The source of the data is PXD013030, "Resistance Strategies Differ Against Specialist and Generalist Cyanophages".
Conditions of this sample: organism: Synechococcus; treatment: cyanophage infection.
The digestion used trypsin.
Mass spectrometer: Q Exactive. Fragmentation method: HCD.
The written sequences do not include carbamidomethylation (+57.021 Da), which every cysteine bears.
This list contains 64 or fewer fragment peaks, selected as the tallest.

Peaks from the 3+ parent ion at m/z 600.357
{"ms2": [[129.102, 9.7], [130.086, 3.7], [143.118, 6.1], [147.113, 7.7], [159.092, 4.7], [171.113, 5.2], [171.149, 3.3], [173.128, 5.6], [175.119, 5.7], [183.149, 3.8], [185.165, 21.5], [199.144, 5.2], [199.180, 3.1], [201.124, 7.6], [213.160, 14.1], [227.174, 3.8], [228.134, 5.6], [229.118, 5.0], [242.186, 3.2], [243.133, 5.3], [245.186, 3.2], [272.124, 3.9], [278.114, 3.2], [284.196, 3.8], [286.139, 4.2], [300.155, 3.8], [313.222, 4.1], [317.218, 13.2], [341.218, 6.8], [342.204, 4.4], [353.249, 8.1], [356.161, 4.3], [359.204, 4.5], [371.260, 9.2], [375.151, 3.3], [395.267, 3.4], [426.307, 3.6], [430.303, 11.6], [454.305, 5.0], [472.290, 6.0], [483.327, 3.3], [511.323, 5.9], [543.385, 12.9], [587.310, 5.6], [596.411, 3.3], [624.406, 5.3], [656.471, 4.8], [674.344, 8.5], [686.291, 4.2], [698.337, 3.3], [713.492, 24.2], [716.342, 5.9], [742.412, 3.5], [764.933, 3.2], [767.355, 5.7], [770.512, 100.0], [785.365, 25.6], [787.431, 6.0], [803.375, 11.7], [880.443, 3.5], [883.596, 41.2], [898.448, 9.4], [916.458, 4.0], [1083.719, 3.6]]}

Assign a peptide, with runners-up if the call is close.
1. VLESTGESILGGILLGIK - 99%

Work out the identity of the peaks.
- 129.102: y1-H2O
- 130.086: y1-NH3
- 143.118: LG-CO internal
- 147.113: y1
- 171.113: LG internal
- 173.128: SI-CO internal
- 185.165: a2
- 199.180: IL-CO internal
- 201.124: SI internal
- 213.160: b2
- 227.174: IL internal
- 228.134: LGG internal
- 242.186: y2-H2O
- 243.133: LE internal
- 284.196: ILG internal
- 317.218: y3
- 341.218: ILGG internal
- 342.204: b3
- 375.151: ESTG internal
- 430.303: y4
- 543.385: y5
- 587.310: b6
- 656.471: y6
- 698.337: b7-H2O
- 713.492: y7
- 716.342: b7
- 770.512: y8
- 785.365: b8-H2O
- 803.375: b8
- 883.596: y9
- 898.448: b9-H2O
- 916.458: b9
- 1083.719: y11

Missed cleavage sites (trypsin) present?
There are none.

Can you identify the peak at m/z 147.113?
You are looking at y1 at m/z 147.113, which corresponds to the last residue (K), charge 1+.